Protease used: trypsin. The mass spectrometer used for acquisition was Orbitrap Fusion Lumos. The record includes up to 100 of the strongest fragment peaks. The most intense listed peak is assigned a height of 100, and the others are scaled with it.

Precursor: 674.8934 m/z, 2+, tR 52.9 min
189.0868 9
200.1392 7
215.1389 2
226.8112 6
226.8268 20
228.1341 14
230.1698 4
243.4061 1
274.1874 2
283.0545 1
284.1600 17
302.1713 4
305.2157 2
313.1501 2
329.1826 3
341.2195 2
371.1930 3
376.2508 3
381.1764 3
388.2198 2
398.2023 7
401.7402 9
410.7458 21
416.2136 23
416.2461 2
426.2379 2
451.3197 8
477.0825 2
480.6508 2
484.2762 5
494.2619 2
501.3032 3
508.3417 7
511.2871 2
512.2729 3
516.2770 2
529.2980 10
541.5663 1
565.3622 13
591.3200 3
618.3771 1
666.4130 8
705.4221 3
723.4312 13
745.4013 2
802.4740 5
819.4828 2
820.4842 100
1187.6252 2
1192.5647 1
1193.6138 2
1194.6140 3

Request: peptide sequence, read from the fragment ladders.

Precursor at m/z 674.8934 and 2+, hence neutral mass 1347.772 Da.

y-ion ladder, read starting at the C-terminus, from H2O plus a proton (19.018):
y1 451.3197: +432.3019 = K(+304.21)
y2 508.3417: +57.0220 = G
y3 565.3622: +57.0205 = G
y4 666.4130: +101.0508 = T
y5 723.4312: +57.0182 = G
y6 820.4842: +97.0530 = P
Going from the last y ion to the whole peptide (MH+): 528.30 = a gap, not read here

Reading from the N-terminal end, the b series starts at a proton (1.007):
b2 189.0868: +188.0795 = a gap that could be G + M, or S + T
b3 302.1713: +113.0845 = L/I
b4 416.2136: +114.0423 = N
b5 529.2980: +113.0844 = L/I

The steps fix [188.0795]LNLPGTGGK[TMTpro], where a mass stands for residues that they leave open. L stands for leucine or isoleucine, which have the same mass.

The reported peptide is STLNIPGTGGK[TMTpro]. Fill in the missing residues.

188.0795 = ST (calculated 188.080)
Its calculated mass is 1347.768 Da, and the precursor gives 1347.772.

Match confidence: firm, 99%
Annotated peaks: 189.09 (b2) | 200.14 (int(LN-CO)) | 215.14 (int(TL)) | 228.13 (int(LN)) | 284.16 (b3-H2O) | 302.17 (b3) | 305.22 (whole tag) | 313.15 (int(PGTG)) | 329.18 (int(TLN)) | 341.22 (int(LNI)) | 388.22 (a4) | 398.20 (b4-H2O) | 401.74 (y6-H2O^2) | 410.75 (y6^2) | 416.21 (b4) | 451.32 (y1) | 501.30 (a5) | 508.34 (y2) | 511.29 (b5-H2O) | 512.27 (b5-NH3) | 529.30 (b5) | 565.36 (y3) | 666.41 (y4) | 705.42 (y5-H2O) | 723.43 (y5) | 802.47 (y6-H2O) | 820.48 (y6)